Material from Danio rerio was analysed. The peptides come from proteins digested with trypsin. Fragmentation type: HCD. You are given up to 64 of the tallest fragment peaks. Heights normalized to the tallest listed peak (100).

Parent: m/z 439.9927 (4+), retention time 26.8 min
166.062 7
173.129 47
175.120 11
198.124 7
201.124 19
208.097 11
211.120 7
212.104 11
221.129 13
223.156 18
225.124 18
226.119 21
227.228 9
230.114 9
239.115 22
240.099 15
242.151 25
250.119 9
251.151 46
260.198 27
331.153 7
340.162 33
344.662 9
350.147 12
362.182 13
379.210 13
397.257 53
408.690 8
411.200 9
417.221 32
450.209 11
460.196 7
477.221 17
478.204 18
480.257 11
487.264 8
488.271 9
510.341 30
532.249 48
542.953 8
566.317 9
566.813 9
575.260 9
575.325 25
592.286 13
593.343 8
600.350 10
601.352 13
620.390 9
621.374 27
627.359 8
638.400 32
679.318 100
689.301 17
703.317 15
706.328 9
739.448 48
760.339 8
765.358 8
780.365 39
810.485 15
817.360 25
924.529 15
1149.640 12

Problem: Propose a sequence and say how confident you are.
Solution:
1) LQQTHPQNATQIHLK (0.99)

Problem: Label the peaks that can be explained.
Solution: {"b2-NH3": 225.12, "b2": 242.15, "y2": 260.20, "int PQN": 340.16, "int QIH": 379.21, "y3": 397.26, "int PQNA": 411.20, "b7(2+)": 417.22, "int HPQN": 477.22, "int TQIH": 480.26, "y4": 510.34, "y10-H2O(2+)": 566.32, "y10-NH3(2+)": 566.81, "y10(2+)": 575.33, "y5-NH3": 621.37, "y5": 638.40, "y6": 739.45, "y7": 810.49, "y8": 924.53, "y10": 1149.64}

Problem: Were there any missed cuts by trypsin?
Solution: The peptide contains none.

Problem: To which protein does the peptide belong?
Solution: Spectrin alpha chain, non-erythrocytic 1 (sptan1, A0A8M9PQF2), residues 321 to 335.

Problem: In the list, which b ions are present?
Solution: b2 and b7.